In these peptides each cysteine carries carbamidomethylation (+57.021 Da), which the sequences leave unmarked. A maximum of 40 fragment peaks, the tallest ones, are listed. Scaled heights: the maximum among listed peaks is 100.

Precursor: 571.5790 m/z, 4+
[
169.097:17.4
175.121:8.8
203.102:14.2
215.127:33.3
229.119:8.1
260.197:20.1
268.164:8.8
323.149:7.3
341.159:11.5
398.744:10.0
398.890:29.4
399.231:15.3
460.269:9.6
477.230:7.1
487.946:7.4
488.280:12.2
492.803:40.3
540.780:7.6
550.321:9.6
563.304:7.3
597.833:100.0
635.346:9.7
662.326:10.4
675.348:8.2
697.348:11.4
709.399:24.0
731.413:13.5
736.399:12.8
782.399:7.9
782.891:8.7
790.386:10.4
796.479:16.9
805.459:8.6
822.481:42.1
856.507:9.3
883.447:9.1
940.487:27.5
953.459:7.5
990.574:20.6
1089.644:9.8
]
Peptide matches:
#1 (+43.01)-GLRPLELPAVPATEPGNKKPR	high
Modified residues: carbamylation on the N-terminus | Monoisotopic mass: 2282.2859 Da | Bond coverage: 7 of 20 | Source protein: Spindlin interactor and repressor of chromatin-binding protein (SPINDOC, Q9BUA3) | Residues: 195-215 | Taxon: Homo sapiens | Neutral mass: 2282.287 Da | Order not shown by the fragments: G1-E6, P11-E14, P15-P20
Identified fragments:
[
169.097:17.4 (PA internal)
175.121:8.8 (y1)
203.102:14.2 (?)
215.127:33.3 (?)
229.119:8.1 (?)
260.197:20.1 (?)
268.164:8.8 (PAV internal)
323.149:7.3 (?)
341.159:11.5 (?)
398.744:10.0 (y7²⁺)
398.890:29.4 (y11³⁺)
399.231:15.3 (?)
460.269:9.6 (b8²⁺)
477.230:7.1 (?)
487.946:7.4 (y14³⁺)
488.280:12.2 (y14³⁺ M+1)
492.803:40.3 (?)
540.780:7.6 (?)
550.321:9.6 (PLELP internal)
563.304:7.3 (?)
597.833:100.0 (y11²⁺)
635.346:9.7 (?)
662.326:10.4 (?)
675.348:8.2 (?)
697.348:11.4 (?)
709.399:24.0 (b6)
731.413:13.5 (y14²⁺)
736.399:12.8 (?)
782.399:7.9 (?)
782.891:8.7 (?)
790.386:10.4 (?)
796.479:16.9 (y7)
805.459:8.6 (b7-NH3)
822.481:42.1 (b7)
856.507:9.3 (?)
883.447:9.1 (?)
940.487:27.5 (?)
953.459:7.5 (?)
990.574:20.6 (b9)
1089.644:9.8 (b10)
]

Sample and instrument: The origin of the sample is Homo sapiens. Recorded for this sample: strain: U2OS; treatment: hydroxyurea; time: 2 h; extract: His10-SUMO-2 conjugate purification (denaturing). The digesting enzyme was trypsin. Fragmentation was carried out by HCD.